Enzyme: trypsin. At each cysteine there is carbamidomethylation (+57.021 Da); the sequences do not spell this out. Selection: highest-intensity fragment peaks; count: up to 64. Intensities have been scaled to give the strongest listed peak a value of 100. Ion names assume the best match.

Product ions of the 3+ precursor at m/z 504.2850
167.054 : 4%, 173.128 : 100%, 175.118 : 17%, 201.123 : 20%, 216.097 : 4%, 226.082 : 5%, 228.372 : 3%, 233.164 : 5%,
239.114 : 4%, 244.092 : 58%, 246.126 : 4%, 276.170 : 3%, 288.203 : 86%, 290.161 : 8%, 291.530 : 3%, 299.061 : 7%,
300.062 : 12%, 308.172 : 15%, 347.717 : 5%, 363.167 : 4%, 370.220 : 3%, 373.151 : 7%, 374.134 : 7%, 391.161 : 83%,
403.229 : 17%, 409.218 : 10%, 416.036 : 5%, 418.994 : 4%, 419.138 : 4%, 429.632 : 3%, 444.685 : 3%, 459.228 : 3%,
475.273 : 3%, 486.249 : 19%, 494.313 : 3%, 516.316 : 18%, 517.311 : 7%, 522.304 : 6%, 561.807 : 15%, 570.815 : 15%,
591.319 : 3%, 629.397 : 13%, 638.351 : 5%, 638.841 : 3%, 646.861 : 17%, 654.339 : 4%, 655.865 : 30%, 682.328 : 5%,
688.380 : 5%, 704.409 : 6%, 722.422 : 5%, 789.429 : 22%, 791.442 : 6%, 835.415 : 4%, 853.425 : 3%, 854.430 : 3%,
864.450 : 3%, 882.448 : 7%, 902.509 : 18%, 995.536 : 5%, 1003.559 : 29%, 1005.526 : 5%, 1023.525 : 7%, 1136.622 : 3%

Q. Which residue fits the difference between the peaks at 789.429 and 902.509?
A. With a residue mass of 113.084, leucine or isoleucine (L/I) matches the gap of 113.080.

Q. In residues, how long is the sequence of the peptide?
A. 13 residues long.

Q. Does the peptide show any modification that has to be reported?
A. No reportable modification.

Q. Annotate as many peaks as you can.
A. 173.128 a2; 175.118 y1; 201.123 b2; 239.114 internal HT; 288.203 y2; 308.172 internal GLH; 403.229 y3; 409.218 internal GLHT; 475.273 y12 3+; 516.316 y4; 561.807 y9-H2O 2+; 570.815 y9 2+; 591.319 b6-H2O; 629.397 y5; 646.861 y11-H2O 2+; 655.865 y11 2+; 704.409 b7-H2O; 722.422 b7; 789.429 y6; 882.448 b8; 902.509 y7; 995.536 b9; 1003.559 y8

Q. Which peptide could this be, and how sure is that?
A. SLGLHTLCLLDIR
Probability: 0.99